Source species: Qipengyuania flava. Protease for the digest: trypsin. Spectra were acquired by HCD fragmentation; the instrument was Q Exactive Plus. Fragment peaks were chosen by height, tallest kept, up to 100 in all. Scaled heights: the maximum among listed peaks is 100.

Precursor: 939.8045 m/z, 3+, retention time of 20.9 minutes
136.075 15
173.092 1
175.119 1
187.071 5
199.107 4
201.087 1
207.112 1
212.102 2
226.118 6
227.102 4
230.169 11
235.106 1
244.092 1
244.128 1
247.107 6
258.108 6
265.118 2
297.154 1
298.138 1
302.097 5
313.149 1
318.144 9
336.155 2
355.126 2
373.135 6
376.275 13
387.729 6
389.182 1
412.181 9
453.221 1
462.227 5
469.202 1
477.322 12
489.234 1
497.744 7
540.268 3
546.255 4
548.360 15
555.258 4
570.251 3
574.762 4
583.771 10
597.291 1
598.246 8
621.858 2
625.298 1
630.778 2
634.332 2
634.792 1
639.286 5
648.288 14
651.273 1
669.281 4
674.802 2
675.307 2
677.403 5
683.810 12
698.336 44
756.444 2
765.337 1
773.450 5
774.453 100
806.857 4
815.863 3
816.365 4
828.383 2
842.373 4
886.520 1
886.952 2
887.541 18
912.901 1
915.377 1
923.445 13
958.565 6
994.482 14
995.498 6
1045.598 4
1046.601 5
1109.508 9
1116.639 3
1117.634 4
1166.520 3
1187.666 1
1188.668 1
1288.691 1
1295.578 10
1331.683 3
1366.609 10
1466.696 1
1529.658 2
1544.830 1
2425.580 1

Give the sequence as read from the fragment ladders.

The precursor, m/z 939.8045 with charge state 3+, has neutral mass 2816.392 Da.

y series, C-terminal end first, starting from the mass of water plus a proton (19.018):
y1 376.275: +357.257 = K(+229.16)
y2 477.322: +101.047 = T
y3 548.360: +71.038 = A
y4 677.403: +129.043 = E
y5 774.453: +97.050 = P
y6 887.541: +113.088 = L/I
y7 958.565: +71.024 = A
y8 1045.598: +87.033 = S
y9 1116.639: +71.041 = A
y10 1187.666: +71.027 = A
Remainder from the last y ion to MH+: 1629.73 = an open gap

The b series goes from the N-terminus, and its starting value is a proton (1.007):
b2 540.268: +539.261 = a gap that could be M(+15.99) + Y, after taking off the terminal +229.16
b3 597.291: +57.023 = G
b4 698.336: +101.045 = T
b6 923.445: +225.109 = a gap that could be P + Q
b7 994.482: +71.037 = A
b8 1109.508: +115.026 = D
b9 1166.520: +57.012 = G
b10 1295.578: +129.058 = E
b11 1366.609: +71.031 = A
b12 1529.658: +163.049 = Y

Joining the ladders at b 1529.658 and y 1187.666: 101.08 = T

These steps get as far as <gap 539.261>GT<gap 225.109>ADGEAYTAASALPEATK[+229.1629], leaving the gaps open. I and L are not distinguished.

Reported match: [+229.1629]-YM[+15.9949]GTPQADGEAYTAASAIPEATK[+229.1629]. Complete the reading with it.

The gap of 539.261 is [+229.1629]-YM[+15.9949], calculated 539.262.
The gap of 225.109 is PQ, calculated 225.111.
Its calculated mass is 2816.394 Da, and the precursor gives 2816.392.

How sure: 99%
Assigned peaks: imm(Y) 136.075, int. TA 173.092, int. AD 187.071, int. TP 199.107, int. EA 201.087, int. AY-CO 207.112, int. PQ 226.118, int. PE 227.102, cleaved tag 230.169, int. AY 235.106, int. ADG 244.092, int. TAA 244.128, int. YT-H2O 247.107, int. GEA 258.108, int. YT 265.118, int. PQA 297.154, int. PEA 298.138, int. DGE 302.097, int. AYT-H2O 318.144, int. AYT 336.155, int. ADGE 373.135, y1+ 376.275, y5++ 387.729, int. PQAD 412.181, int. PQADG 469.202, y2+ 477.322, b2+ 540.268, y3+ 548.360, b3+ 597.291, int. PQADGE 598.246, y4+ 677.403, b4+ 698.336, y5-H2O+ 756.444, y5+ 774.453, y6+ 887.541, b6+ 923.445, y7+ 958.565, b7+ 994.482, y8+ 1045.598, y8+ isotope 1046.601, b8+ 1109.508, y9+ 1116.639, y9+ isotope 1117.634, b9+ 1166.520, y10+ 1187.666, y10+ isotope 1188.668, b10+ 1295.578, b11+ 1366.609, b12+ 1529.658